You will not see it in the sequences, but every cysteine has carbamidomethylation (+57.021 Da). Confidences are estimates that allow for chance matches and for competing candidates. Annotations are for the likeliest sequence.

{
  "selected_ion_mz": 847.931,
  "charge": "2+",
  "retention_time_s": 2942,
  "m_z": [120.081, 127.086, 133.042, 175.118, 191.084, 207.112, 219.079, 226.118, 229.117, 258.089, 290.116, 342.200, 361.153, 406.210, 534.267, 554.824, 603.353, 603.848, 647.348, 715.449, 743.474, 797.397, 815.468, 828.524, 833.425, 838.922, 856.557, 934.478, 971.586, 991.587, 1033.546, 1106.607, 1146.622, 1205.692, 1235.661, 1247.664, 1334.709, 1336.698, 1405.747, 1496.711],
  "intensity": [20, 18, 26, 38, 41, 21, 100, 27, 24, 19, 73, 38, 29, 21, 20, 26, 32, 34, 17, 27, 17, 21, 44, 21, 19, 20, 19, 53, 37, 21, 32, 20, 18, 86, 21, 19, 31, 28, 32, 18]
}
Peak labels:
b2: 219.079
b3: 290.116
y7: 934.478
a2: 191.084
y8: 1033.546
y12: 1405.747
y11: 1334.709
b4: 361.153
b3-64: 226.118
immonium C(cam): 133.042
y3: 406.210
precursor-18^2: 838.922
y4: 534.267
y6: 833.425
y9: 1146.622
y5: 647.348
ID: M[Oxidation]AAASTLVTWLQCVK, 99%
PTMs: oxidation on M1
Elemental formula: C74H123N19O22S2
Calculated mass: 1693.8531 Da
Matched intensity: 46%
Backbone bonds with an ion: 10 of 14
Source protein: Dynein axonemal assembly factor 5 (DNAAF5, Q86Y56)
Protein's organism: Homo sapiens
Neutral mass: 1693.847 Da

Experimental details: The specimen is from Homo sapiens. Proteolytic enzyme: trypsin. Acquired on Q Exactive with HCD.